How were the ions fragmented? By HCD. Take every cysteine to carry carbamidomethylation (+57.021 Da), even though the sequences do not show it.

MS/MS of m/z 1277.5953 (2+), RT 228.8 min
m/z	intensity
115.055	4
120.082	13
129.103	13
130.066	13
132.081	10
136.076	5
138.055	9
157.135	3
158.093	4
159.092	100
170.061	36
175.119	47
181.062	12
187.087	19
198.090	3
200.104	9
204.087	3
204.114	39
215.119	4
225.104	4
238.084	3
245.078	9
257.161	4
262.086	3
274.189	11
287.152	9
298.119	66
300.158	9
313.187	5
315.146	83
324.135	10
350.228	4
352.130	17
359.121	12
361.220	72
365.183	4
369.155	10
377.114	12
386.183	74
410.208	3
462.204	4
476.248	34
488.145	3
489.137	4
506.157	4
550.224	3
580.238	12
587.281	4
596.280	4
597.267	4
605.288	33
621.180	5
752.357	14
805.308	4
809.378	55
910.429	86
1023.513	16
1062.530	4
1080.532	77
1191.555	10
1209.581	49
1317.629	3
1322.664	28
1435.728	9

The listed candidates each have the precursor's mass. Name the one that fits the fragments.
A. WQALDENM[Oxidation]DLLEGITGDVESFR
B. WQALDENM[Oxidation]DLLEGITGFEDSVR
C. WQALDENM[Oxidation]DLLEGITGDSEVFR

(B)

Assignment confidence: 99%
Fragment assignments: 159.092 is W immonium, 910.429 is y_8, 315.146 is b_2, 1080.532 is y_10, 386.183 is b_3, 361.220 is y_3, 298.119 is b_2-17, 809.378 is y_7, 1209.581 is y_11, 175.119 is y_1, 476.248 is y_4, 605.288 is y_5, 1322.664 is y_12, 1023.513 is y_9, 752.357 is y_6, 120.082 is F immonium, 377.114 is NM[Oxidation]D internal, 359.121 is DEN internal, 274.189 is y_2, 369.155 is b_3-17, 1191.555 is y_11-18, 1435.728 is y_13, 300.158 is ALD internal, 245.078 is DE internal, 287.152 is a_2, 200.104 is QA internal, 313.187 is QAL internal, 158.093 is y_1-17, 257.161 is y_2-17, 597.267 is b_5-17, 1062.530 is y_10-18, 506.157 is DENM[Oxidation] internal, 587.281 is y_5-18, 596.280 is b_5-18, 262.086 is NM[Oxidation] internal